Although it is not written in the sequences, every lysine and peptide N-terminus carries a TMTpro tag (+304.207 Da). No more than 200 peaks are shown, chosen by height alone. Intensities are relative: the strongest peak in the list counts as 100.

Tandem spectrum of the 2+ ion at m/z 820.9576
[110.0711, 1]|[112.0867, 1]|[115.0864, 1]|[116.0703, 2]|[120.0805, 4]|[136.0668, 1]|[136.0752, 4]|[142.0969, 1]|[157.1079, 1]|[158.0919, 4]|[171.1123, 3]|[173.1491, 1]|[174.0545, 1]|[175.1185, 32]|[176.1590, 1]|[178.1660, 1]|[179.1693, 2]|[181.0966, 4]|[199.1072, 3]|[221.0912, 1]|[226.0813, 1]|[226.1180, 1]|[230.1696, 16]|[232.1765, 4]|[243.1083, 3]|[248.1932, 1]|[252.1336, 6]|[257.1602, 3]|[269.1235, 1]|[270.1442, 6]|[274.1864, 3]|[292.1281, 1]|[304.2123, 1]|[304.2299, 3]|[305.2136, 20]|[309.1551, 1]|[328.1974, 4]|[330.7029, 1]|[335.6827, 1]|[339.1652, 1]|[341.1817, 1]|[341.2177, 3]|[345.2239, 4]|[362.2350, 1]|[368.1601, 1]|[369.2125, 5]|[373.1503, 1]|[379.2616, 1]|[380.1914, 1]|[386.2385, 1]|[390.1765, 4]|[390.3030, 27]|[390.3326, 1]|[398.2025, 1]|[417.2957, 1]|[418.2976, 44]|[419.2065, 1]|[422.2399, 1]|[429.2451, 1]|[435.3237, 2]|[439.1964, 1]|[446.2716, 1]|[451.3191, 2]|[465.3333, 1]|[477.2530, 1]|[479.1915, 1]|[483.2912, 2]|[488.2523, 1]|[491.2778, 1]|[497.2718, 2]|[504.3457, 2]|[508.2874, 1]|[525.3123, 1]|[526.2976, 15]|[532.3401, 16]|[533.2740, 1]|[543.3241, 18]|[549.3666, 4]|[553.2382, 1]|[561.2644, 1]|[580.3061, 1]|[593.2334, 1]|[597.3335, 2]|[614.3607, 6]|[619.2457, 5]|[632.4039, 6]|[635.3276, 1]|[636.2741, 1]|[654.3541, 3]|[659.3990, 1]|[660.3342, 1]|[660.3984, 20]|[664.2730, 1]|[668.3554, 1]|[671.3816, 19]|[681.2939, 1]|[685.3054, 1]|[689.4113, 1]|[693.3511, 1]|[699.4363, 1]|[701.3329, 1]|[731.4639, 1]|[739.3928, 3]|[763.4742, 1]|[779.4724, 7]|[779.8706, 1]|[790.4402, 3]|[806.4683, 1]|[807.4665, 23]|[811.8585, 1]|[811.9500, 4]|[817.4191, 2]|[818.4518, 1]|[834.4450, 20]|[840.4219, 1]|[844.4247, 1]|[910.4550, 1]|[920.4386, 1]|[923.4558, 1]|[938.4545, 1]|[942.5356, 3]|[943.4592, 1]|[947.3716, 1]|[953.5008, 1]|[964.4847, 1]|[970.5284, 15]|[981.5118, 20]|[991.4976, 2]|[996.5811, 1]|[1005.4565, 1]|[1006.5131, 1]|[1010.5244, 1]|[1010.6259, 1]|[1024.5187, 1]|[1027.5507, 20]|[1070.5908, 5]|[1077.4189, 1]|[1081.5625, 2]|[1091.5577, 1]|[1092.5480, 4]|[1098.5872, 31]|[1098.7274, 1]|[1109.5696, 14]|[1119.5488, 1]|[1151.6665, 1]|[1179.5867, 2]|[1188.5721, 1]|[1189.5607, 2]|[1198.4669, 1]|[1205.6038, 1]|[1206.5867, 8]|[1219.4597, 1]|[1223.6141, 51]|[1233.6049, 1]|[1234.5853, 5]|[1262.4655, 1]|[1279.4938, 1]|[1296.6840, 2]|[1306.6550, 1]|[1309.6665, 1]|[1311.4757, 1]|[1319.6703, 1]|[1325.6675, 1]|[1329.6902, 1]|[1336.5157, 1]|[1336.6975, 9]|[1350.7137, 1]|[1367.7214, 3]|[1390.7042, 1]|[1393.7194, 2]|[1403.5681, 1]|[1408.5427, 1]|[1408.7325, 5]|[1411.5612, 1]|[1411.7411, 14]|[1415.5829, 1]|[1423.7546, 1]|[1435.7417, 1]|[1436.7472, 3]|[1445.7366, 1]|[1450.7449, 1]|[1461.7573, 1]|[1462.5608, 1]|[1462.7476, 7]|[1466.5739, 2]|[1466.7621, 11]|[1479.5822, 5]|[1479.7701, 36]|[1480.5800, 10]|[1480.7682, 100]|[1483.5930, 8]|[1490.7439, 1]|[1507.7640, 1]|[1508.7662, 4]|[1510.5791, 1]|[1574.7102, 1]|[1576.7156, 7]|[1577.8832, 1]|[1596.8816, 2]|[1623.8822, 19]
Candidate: INQFYGAPTAVR
Assignment confidence: confident, 99%
Next best: -
Modifications: only the fixed ones | Precursor error: -0.0 ppm | Share of listed intensity explained: 58% | Bonds covered: 11 of 11 | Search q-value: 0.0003 | Protein: Acetyl-coenzyme A synthetase 2-like, mitochondrial (Acss1, Q99NB1) | Protein positions: 374-385 | Species: Mus musculus
Marked peaks:
imm(R-NH3) 112.0867
imm(F) 120.0805
imm(Y) 136.0752
y_1-H2O 157.1079
y_1-NH3 158.0919
int(AV) 171.1123
y_1 175.1185
int(PT-H2O) 181.0966
int(PT) 199.1072
int(YG) 221.0912
int(GAP) 226.1180
int(NQ) 243.1083
int(APT-H2O) 252.1336
y_2-NH3 257.1602
int(APT) 270.1442
y_2 274.1864
int(YGA) 292.1281
intact tag 305.2136
y_3-NH3 328.1974
int(APTA) 341.1817
y_3 345.2239
int(FYG) 368.1601
int(PTAV) 369.2125
int(NQF) 390.1765
a_1 390.3030
b_1 418.2976
y_4-NH3 429.2451
int(QFY) 439.1964
y_4 446.2716
a_2 504.3457
y_5-H2O 525.3123
y_5-NH3 526.2976
b_2 532.3401
y_5 543.3241
int(NQFY) 553.2382
y_6-NH3 597.3335
y_6 614.3607
a_3 632.4039
y_7-NH3 654.3541
b_3 660.3984
y_7 671.3816
a_4 779.4724
b_4-NH3 790.4402
b_4 807.4665
p-H2O(2+) 811.9500
y_8-NH3 817.4191
y_8 834.4450
a_5 942.5356
b_5-NH3 953.5008
y_9-NH3 964.4847
b_5 970.5284
y_9 981.5118
b_6-NH3 1010.5244
b_6 1027.5507
a_7 1070.5908
b_7-NH3 1081.5625
y_10-H2O 1091.5577
y_10-NH3 1092.5480
b_7 1098.5872
y_10 1109.5696
y_11-H2O 1205.6038
y_11-NH3 1206.5867
y_11 1223.6141
b_9 1296.6840
b_10 1367.7214

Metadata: Taxon: Mus musculus. Conditions of this sample: strain: C57BL/6J; genotype: wild type; mixed in run: ages 6, 15, 24 and 30 months. The sample was digested using trypsin. Measurements were performed with Orbitrap Fusion Lumos as the instrument.